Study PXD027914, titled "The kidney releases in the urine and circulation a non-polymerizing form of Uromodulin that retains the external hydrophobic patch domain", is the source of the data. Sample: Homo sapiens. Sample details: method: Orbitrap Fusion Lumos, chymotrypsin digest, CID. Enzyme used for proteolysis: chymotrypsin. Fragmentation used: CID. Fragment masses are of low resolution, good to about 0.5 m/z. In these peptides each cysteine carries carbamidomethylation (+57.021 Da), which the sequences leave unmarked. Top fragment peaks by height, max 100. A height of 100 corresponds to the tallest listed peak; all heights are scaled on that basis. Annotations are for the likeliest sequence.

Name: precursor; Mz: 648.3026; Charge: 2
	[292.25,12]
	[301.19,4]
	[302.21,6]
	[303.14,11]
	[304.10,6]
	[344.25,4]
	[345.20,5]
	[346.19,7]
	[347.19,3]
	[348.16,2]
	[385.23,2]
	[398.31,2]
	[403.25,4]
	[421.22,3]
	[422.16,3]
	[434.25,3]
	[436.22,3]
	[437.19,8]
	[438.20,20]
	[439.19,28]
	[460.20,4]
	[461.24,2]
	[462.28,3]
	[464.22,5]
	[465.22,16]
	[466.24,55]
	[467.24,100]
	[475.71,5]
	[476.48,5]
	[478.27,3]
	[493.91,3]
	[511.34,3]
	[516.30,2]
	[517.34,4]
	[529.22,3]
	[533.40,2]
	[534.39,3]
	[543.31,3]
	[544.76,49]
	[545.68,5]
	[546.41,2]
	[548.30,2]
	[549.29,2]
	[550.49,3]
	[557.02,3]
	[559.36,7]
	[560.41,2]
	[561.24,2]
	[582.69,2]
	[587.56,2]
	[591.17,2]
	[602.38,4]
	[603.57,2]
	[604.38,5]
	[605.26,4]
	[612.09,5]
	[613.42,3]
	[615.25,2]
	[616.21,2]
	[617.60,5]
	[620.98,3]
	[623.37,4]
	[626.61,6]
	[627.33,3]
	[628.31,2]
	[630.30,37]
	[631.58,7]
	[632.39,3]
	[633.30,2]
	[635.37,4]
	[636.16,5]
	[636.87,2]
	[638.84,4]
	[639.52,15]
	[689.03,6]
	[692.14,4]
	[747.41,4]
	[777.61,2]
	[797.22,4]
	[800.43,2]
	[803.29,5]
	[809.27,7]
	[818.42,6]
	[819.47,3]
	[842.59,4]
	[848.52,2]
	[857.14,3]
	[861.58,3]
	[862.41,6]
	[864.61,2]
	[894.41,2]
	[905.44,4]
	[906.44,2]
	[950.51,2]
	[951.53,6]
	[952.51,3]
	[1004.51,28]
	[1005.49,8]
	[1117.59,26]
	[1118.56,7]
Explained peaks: 292.25 [y2 +IC], 478.27 [y4 +SV], 549.29 [y5 +A], 862.41 [y8 +PTD], 434.25 [b4], 818.42 [b8], 905.44 [b9 +S], 1004.51 [b10 +V], 1117.59 [b11 +I], 800.43 [b8-18], 639.52 [p-18(2+)], 819.47 [b8 iso1], 906.44 [b9 iso1], 1005.49 [b10 iso1], 1118.56 [b11 iso1]
Matches:
- KMSSPTDASVIC (90%)
Mods: only the fixed ones; Theoretical neutral mass: 1294.5897 Da; Mass error: +0.7 ppm; Share of listed intensity explained: 18%; Cleavages seen: 6 of 11; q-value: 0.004; Protein: Sushi domain-containing protein 2 (SUSD2, Q9UGT4); Protein positions: 84-95; Neutral mass: 1294.591 Da; Peptide ends: one end was not made by the enzyme